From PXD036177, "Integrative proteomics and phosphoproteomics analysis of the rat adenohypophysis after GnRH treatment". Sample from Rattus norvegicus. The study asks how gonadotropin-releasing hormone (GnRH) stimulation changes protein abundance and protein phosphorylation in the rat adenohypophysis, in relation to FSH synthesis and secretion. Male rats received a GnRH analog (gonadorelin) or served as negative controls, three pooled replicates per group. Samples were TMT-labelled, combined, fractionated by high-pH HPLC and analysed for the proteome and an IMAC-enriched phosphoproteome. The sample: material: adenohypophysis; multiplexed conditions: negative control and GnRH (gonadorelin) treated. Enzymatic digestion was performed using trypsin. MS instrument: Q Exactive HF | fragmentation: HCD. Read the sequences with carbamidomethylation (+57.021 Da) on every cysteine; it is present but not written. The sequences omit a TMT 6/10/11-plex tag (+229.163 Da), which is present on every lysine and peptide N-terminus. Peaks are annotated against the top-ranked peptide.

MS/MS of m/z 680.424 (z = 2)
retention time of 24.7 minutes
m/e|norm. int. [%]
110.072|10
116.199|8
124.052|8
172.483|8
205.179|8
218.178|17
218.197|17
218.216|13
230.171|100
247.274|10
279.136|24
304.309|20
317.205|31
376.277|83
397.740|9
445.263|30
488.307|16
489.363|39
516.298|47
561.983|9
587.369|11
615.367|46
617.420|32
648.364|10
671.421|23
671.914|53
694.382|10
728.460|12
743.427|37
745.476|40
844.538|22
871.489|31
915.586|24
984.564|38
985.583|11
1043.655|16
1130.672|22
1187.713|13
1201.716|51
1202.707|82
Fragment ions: 376.277 is y1 +K, 489.363 is y2 +L, 617.420 is y3 +Q, 745.476 is y4 +Q, 844.538 is y5 +V, 915.586 is y6 +A, 1043.655 is y7 +Q, 317.205 is b1 +S, 445.263 is b2 +Q, 516.298 is b3 +A, 615.367 is b4 +V, 743.427 is b5 +Q, 871.489 is b6 +Q, 984.564 is b7 +L, 728.460 is y4-NH3, 488.307 is a3, 587.369 is a4, 671.421 is prec-H2O(2+), 671.914 is prec-NH3(2+), 230.171 is intact tag
Putative IDs: {"SQAVQQLK": 0.99}
Elemental formula: C54[13C]8H108N14[15N]2O17; Monoisotopic mass: 1358.8287 Da; Intensity explained: 67%; Bond coverage: 7 of 7; Stretches of unproven order: none